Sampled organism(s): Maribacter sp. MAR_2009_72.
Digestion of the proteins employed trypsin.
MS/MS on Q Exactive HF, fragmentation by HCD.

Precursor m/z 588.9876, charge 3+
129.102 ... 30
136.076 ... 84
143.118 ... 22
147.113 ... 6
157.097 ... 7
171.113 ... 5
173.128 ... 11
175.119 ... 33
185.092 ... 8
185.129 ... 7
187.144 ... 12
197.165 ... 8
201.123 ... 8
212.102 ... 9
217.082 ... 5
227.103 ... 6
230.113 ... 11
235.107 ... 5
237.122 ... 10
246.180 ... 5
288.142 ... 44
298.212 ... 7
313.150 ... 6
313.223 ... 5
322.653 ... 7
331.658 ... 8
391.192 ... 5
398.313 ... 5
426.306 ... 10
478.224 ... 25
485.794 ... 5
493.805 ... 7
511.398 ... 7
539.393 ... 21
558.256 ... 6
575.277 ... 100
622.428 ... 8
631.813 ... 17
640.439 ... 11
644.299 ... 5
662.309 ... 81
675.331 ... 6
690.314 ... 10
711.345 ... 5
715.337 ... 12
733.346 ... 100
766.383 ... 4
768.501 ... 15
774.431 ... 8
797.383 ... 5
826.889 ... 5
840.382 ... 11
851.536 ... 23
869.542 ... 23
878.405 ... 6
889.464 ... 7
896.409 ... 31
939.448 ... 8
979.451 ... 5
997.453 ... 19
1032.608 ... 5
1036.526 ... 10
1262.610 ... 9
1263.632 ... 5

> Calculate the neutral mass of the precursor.
1763.941 Da [(m/z − 1.00728) × 3].

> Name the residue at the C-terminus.
It is arginine (R).

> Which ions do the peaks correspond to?
575.277 y5 | 733.346 y7 | 136.076 immonium Y | 662.309 y6 | 288.142 y5 2+ | 175.119 y1 | 896.409 y8 | 478.224 y4 | 869.542 b8 | 851.536 b8-H2O | 539.393 b5 | 997.453 y9 | 768.501 b7 | 715.337 y7-H2O | 230.113 TQ internal | 640.439 b6 | 426.306 b4 | 212.102 TQ-H2O internal | 622.428 b6-H2O | 185.092 SP internal | 331.658 y6 2+ | 322.653 y6-H2O 2+ | 298.212 IAL internal | 157.097 SP-CO internal | 185.129 IA internal | 511.398 a5 | 878.405 y8-H2O | 558.256 y5-NH3 | 391.192 y3 | 644.299 y6-H2O | 235.107 YA internal | 313.223 b3 | 217.082 TD internal | 1032.608 b9 | 979.451 y9-H2O | 398.313 a4

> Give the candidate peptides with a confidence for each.
KIALLTQTYASPSTDR
Match confidence: confident

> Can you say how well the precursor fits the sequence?
m/z calculated: 588.9879. Resulting error: -0.4 ppm.

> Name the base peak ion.
The peak at m/z 575.277 is y5: the last 5 residues (PSTDR), charge 1+.

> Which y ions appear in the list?
y1, y3, y4, y5, y6, y7, y8 and y9.